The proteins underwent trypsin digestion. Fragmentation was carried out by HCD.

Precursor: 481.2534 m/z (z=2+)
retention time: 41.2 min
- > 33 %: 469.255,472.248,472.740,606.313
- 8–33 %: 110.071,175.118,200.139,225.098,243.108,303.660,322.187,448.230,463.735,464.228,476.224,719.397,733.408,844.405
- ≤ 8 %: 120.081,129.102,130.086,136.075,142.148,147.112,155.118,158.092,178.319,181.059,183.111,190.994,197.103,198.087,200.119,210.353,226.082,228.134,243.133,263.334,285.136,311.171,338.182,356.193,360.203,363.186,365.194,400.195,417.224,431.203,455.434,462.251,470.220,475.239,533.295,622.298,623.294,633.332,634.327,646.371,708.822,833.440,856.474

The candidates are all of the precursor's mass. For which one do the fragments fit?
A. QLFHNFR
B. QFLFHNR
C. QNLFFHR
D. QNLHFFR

QNLHFFR, labeled D. Series b and y, matched ions: 4 for A, 3 for B, 9 for C and 11 for D.

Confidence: very strong
Ions assigned:
110.071,imm. H
120.081,imm. F
158.092,y1-NH3+
175.118,y1+
200.139,int. NL-CO
225.098,b2-H2O+
226.082,b2-NH3+
228.134,int. NL
243.108,b2+
285.136,int. HF
303.660,y4++
322.187,y2+
338.182,b3-H2O+
356.193,b3+
360.203,y5++
365.194,int. NLH
417.224,y6++
469.255,y3+
472.248,parent-H2O++
472.740,parent-NH3++
475.239,b4-H2O+
476.224,b4-NH3+
606.313,y4+
623.294,b5-NH3+
719.397,y5+
833.440,y6+